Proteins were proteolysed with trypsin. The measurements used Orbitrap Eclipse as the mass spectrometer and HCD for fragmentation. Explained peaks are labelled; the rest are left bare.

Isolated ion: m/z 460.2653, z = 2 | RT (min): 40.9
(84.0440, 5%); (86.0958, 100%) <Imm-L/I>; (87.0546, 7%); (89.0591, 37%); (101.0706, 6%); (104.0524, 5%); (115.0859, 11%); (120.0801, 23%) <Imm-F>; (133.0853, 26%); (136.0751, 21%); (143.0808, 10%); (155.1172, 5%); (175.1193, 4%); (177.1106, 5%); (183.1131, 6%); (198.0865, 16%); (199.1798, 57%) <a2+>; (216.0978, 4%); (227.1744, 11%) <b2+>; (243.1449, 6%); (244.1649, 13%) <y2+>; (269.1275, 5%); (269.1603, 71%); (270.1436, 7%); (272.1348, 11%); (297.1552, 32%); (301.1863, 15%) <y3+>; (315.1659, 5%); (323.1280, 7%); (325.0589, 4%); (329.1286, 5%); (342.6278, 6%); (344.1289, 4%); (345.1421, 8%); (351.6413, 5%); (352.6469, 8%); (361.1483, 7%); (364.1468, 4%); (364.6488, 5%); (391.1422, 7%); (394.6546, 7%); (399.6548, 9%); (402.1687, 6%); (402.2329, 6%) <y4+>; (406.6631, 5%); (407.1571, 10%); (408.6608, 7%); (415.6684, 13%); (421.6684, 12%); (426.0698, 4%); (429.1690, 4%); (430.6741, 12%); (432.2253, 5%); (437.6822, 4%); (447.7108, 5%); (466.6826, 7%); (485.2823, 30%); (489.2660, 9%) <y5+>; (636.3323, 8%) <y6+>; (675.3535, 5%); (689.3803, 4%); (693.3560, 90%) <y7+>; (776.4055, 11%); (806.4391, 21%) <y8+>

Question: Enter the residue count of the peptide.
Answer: Length: 9 residues.

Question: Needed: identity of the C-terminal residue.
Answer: The residue is lysine (K).

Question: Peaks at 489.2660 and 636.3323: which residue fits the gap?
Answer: The peaks are 147.0663 apart, matching phenylalanine (F) with residue mass 147.0684.

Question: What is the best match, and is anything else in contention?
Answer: LLGFSTGPK
Reliability: 99%

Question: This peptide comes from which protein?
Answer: Protein arginine N-methyltransferase 1.1 (PRMT11, Q9SU94), residues 317 to 325; number of other genes with the same peptide: 2.

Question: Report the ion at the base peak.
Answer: Ion: Imm-L/I. m/z: 86.0958. Corresponds to the immonium ion of leucine or isoleucine.

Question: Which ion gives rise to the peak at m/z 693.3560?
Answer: At m/z 693.3560: y7+, corresponding to the last 7 residues (GFSTGPK), charge 1+.